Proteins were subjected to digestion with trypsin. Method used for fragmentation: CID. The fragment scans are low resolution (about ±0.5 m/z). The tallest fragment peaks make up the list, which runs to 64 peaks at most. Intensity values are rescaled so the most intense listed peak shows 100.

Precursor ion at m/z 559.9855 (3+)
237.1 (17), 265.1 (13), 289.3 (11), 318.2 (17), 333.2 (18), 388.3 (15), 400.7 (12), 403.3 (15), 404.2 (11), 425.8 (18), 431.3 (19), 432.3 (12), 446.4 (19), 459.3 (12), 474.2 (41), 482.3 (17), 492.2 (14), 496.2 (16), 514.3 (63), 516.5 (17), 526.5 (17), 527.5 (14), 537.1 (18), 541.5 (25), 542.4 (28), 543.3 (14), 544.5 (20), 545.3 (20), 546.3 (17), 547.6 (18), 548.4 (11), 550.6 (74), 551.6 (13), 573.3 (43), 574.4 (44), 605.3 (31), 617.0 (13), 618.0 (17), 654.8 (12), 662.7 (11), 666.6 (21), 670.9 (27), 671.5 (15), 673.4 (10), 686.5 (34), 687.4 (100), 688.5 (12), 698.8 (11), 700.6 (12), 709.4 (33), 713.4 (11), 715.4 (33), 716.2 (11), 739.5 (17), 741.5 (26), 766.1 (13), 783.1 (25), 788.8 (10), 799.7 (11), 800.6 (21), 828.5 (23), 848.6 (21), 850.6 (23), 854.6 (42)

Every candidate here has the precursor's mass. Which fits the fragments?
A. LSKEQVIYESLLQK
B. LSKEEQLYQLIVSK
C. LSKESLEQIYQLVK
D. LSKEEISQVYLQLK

Select B (LSKEEQLYQLIVSK). Series b and y, matched ions: 6 for A, 15 for B, 6 for C and 8 for D.

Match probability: 0.99
Peak annotations:
333.2 y3+
425.8 y7++
446.4 y4+
482.3 y8++
542.4 y5-NH3+
617.0 b10++
673.4 b11++
687.4 y6+
688.5 y6+ isotope
715.4 b6+
739.5 y12++
783.1 y13++
828.5 b7+
850.6 y7+